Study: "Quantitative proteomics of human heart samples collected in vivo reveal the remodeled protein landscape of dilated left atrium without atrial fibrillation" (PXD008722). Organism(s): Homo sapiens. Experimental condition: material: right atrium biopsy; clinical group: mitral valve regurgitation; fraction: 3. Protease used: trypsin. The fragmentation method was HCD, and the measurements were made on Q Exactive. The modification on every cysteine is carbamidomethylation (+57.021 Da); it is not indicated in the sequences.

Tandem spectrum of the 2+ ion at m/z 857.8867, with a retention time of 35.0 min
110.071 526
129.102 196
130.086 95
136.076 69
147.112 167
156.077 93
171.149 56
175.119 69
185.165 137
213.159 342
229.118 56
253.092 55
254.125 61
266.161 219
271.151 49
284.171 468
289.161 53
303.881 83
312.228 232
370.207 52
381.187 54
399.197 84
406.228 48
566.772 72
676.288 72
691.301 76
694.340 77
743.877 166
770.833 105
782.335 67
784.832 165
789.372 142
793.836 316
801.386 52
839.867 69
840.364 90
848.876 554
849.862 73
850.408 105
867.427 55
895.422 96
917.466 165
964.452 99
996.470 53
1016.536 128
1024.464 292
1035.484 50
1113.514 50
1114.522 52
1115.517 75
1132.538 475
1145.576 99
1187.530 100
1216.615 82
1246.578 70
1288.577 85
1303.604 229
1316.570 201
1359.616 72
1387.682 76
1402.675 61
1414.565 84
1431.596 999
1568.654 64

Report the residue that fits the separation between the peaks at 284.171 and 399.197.
The distance between the peaks is 115.026, which fits the residue mass of aspartate (D), 115.027.

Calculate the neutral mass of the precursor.
Using (m/z − 1.00728) × 2, the mass is 1713.759 Da.

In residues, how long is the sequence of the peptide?
Residues: 13.

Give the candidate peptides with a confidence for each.
NRGFCFLEYEDHK 99%

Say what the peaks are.
imm(H) = 110.071, y1-H2O = 129.102, y1-NH3 = 130.086, imm(Y) = 136.076, y1 = 147.112, internal-DH = 253.092, b2-NH3 = 254.125, y2-H2O = 266.161, b2 = 271.151, y2 = 284.171, y3-H2O = 381.187, y3 = 399.197, y5 = 691.301, b6 = 782.335, b12++ = 784.832, precursor-H2O++ = 848.876, a7 = 867.427, b7 = 895.422, a8 = 996.470, b8 = 1024.464, b9 = 1187.530, a10 = 1288.577, b10 = 1316.570, b11-NH3 = 1414.565, b11 = 1431.596, b12 = 1568.654
Likely also present: LDVGNAEVKLEEENR, charge 2, m/z 857.93; its peaks: y1 = 175.119, b2 = 229.118, y2 = 289.161, y5 = 676.288, y6 = 789.372, y7 = 917.466, y8 = 1016.536, y9 = 1145.576, y10 = 1216.615, y12 = 1387.682